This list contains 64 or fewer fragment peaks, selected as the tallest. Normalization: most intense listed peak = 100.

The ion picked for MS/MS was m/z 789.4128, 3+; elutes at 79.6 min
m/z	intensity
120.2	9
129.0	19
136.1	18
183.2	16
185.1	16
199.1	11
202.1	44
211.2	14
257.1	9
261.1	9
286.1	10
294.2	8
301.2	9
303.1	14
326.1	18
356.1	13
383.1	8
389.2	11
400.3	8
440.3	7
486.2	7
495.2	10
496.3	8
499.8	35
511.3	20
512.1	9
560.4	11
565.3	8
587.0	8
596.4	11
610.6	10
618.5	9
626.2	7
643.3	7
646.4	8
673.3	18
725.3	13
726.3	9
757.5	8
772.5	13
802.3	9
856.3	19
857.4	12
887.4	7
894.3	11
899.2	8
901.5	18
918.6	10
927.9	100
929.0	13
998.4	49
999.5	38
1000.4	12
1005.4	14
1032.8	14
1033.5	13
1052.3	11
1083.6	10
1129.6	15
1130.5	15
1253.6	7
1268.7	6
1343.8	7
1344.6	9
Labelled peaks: 389.2: y3+ | 673.3: y6+ | 772.5: y7+ | 901.5: y8+ | 998.4: y9+ | 499.8: y9++ | 1129.6: y10+ | 565.3: y10++ | 1343.8: y12+ | 927.9: y17++ | 1032.8: y19++ | 202.1: b2+ | 303.1: b3+ | 400.3: b4+ | 129.0: y1-H2O+ | 918.6: y17-H2O++ | 185.1: b2-NH3+ | 286.1: b3-NH3+ | 383.1: b4-NH3+ | 495.2: b5-H2O+ | 999.5: y9+ iso1
Top candidate: SNTPIPLDGKDVMPEVNAVLEK - 0.99
Modified residues: none; Chemical formula: C103H172N26O35S; Monoisotopic mass: 2365.2199 Da; Precursor mass error: -1.4 ppm; Backbone bonds with an ion: 11 of 21; Protein: Glucose-6-phosphate isomerase (gpi.S, Q6GP33); Measured neutral mass: 2365.217 Da

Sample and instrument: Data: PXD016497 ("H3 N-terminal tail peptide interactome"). Sample: Xenopus laevis. The sample: material: egg extract; extract: biotinylated H3.3 N-terminal tail peptide pull-down, streptavidin beads. Peptides were generated by digestion with trypsin. The instrument was Orbitrap Fusion, and the fragmentation method was HCD. The fragment scans are low resolution (about ±0.5 m/z).